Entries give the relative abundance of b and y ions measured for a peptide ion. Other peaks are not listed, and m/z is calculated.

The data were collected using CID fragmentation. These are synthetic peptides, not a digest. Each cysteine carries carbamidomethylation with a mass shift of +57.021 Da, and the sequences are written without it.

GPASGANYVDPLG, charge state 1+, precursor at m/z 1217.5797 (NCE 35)
555.252 2 b7
663.335 1 y6
718.315 6 b8
777.378 3 y7
817.384 15 b9
905.436 1 y9
932.411 100 b10
992.468 5 y10
1029.464 2 b11
1063.505 1 y11
1142.548 35 b12

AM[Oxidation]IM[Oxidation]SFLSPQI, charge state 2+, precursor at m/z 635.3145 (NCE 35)
260.160 3 y2
332.164 2 b3
357.213 37 y3
444.245 95 y4
479.199 5 b4
557.329 15 y5
566.231 4 b5
704.398 5 y6
713.300 12 b6
791.430 6 y7
826.384 100 b7
913.416 47 b8
938.465 3 y8
1010.469 2 b9
1138.527 2 b10

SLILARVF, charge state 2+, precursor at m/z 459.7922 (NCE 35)
166.086 52 y1
201.123 32 b2
265.155 9 y2
303.192 24 y5(2+)
314.207 48 b3
327.719 6 b6(2+)
359.734 40 y6(2+)
377.253 27 b7(2+)
416.276 16 y7(2+)
421.256 19 y3
427.292 34 b4
492.293 48 y4
498.329 9 b5
605.377 100 y5
654.430 16 b6
718.461 65 y6
753.498 50 b7

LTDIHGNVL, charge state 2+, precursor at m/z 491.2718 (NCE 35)
215.139 20 b2
231.170 10 y2
330.166 3 b3
376.190 3 b7(2+)
384.206 5 y7(2+)
402.235 8 y4
425.725 100 b8(2+)
434.730 6 y8(2+)
443.250 3 b4
539.294 8 y5
580.309 13 b5
637.330 2 b6
652.378 6 y6
751.373 24 b7
767.405 59 y7
850.442 72 b8
868.452 12 y8

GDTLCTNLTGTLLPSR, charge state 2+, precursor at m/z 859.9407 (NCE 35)
274.103 2 b3
359.204 100 y3
387.187 2 b4
422.748 1 y8(2+)
472.288 45 y4
547.218 3 b5
585.372 16 y5
586.835 3 y11(2+)
648.266 3 b6
666.851 5 y12(2+)
686.420 11 y6
723.393 6 y13(2+)
743.441 32 y7
762.309 4 b7
773.917 4 y14(2+)
831.430 51 y15(2+)
844.489 35 y8
875.393 6 b8
957.573 14 y9
976.440 10 b9
1033.462 5 b10
1071.616 15 y10
1134.510 6 b11
1172.663 19 y11
1247.594 19 b12
1332.694 15 y12
1360.678 81 b13
1457.730 2 b14
1544.762 3 b15

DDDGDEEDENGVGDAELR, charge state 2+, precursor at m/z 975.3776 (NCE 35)
288.203 6 y2
417.246 8 y3
488.283 19 y4
518.137 4 b5
603.310 11 y5
647.179 5 b6
660.331 100 y6
759.400 11 y7
776.222 11 b7
802.837 3 y15(2+)
816.421 32 y8
860.351 9 y16(2+)
891.249 10 b8
917.864 1 y17(2+)
930.464 25 y9
1020.291 10 b9
1059.506 13 y10
1134.334 10 b10
1174.533 29 y11
1191.356 5 b11
1290.424 32 b12
1303.576 15 y12
1347.446 3 b13
1432.619 8 y13
1462.472 8 b14
1533.510 5 b15
1662.552 5 b16
1775.636 4 b17

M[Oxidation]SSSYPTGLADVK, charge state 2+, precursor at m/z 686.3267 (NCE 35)
235.075 9 b2
246.181 6 y2
301.679 1 y6(2+)
322.107 3 b3
361.208 4 y3
400.729 2 y8(2+)
409.139 2 b4
432.245 10 y4
482.261 1 y9(2+)
525.777 4 y10(2+)
545.329 3 y5
569.293 2 y11(2+)
572.202 13 b5
602.351 6 y6
612.809 1 y12(2+)
669.255 17 b6
703.398 3 y7
770.303 2 b7
800.451 100 y8
827.324 2 b8
940.408 5 b9
963.515 17 y9
1011.445 3 b10
1050.547 21 y10
1126.472 8 b11
1137.579 16 y11
1224.611 2 y12
1225.541 8 b12

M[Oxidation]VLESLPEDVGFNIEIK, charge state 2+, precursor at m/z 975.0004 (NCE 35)
360.195 5 b3
389.239 2 y3
489.238 6 b4
502.324 1 y4
576.270 3 b5
616.366 4 y5
689.354 17 b6
763.435 3 y6
820.456 17 y7
851.949 3 y15(2+)
919.525 5 y8
1030.476 1 b9
1034.552 3 y9
1129.545 4 b10
1186.566 1 b11
1260.647 100 y11
1333.634 2 b12
1373.731 7 y12
1460.763 9 y13
1560.761 3 b14
1589.806 4 y14
1702.890 2 y15
1802.888 1 b16

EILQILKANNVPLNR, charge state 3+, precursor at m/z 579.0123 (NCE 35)
243.134 3 b2
250.153 6 y4(2+)
299.687 1 y5(2+)
356.218 2 b3
402.246 2 y3
449.249 2 y8(2+)
455.292 1 b8(2+)
484.277 3 b4
499.299 100 y4
512.313 2 b9(2+)
513.296 11 y9(2+)
569.838 10 y10(2+)
597.361 4 b5
598.367 5 y5
618.869 22 b11(2+)
626.380 16 y11(2+)
690.410 9 y12(2+)
710.445 5 b6
712.410 6 y6
746.952 13 y13(2+)